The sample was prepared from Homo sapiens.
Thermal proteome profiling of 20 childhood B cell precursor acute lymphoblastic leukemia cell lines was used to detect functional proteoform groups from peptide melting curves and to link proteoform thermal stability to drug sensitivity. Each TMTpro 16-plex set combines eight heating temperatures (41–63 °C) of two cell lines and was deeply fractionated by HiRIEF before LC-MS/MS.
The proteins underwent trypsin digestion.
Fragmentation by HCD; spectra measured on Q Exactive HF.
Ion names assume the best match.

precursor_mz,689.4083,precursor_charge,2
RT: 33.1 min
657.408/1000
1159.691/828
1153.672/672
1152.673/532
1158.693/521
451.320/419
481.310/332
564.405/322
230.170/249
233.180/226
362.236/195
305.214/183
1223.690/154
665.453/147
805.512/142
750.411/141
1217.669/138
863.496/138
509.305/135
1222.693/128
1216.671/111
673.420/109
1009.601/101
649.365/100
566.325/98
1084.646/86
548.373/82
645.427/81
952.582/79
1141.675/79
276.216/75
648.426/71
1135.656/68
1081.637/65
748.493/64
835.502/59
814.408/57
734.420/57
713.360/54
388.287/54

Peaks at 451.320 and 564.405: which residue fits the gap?
The residue mass of leucine or isoleucine (L/I) is 113.084, which matches the gap of 113.085.

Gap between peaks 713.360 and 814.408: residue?
Observed 101.048, residue mass 101.048, matched to threonine (T).

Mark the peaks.
451.320	y1
564.405	y2
665.453	y3
362.236	b1
509.305	b2
566.325	b3
713.360	b4
814.408	b5
648.426	y3-NH3
748.493	y4-CH4SO
805.512	y5-CH4SO
952.582	y6-CH4SO
649.365	b4-CH4SO
750.411	b5-CH4SO
863.496	b6-CH4SO
481.310	a2
657.408	precursor-CH4SO^2
305.214	cleaved tag

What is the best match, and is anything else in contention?
(tmtpro)-GFGM(ox)TLK(tmtpro) [0.99]